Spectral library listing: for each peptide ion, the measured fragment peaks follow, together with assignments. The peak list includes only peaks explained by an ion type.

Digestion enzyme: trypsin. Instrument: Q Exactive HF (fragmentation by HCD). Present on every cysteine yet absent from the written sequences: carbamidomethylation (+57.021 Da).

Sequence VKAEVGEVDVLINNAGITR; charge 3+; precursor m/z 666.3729
175.119 11 y1
215.102 8 int VD
428.251 8 b4
446.272 42 y4
464.242 9 b9^2
517.304 11 y5
631.346 39 y6
745.394 100 y7
812.444 9 b8
858.480 84 y8
927.480 52 b9
1026.544 52 b10
1139.629 14 b11
Match probability: 99%

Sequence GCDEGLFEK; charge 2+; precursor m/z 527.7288
102.055 18 immonium E
120.081 36 immonium F
129.102 36 y1-H2O
130.087 24 y1-NH3
133.043 13 immonium C(cam)
147.113 50 y1
190.064 29 a2
218.059 55 b2
258.145 22 y2-H2O
276.155 30 y2
302.099 26 int DEG
333.084 14 b3
423.224 49 y3
536.311 13 y4
593.329 42 y5
704.361 15 y6-H2O
722.370 40 y6
837.400 100 y7
Match probability: 99%